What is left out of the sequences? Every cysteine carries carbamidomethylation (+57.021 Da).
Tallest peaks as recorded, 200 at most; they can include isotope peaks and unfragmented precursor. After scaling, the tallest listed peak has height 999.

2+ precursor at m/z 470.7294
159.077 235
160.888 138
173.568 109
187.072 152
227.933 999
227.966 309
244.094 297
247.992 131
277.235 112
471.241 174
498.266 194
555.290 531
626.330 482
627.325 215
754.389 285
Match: DAGAAGPPER - 99%
Modified residues: none | Elemental formula: C38H61N13O15 | Cleavages seen: 5 of 9 | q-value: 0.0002
What each peak is: 159.077 is a2 | 187.072 is b2 | 244.094 is b3 | 498.266 is y4 | 555.290 is y5 | 626.330 is y6 | 754.389 is y8

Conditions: The study covers Mus musculus and Heterocephalus glaber. The sample: extract: in-gel tryptic digest. Digestion enzyme: trypsin. Measured on Orbitrap Exploris 480 (HCD).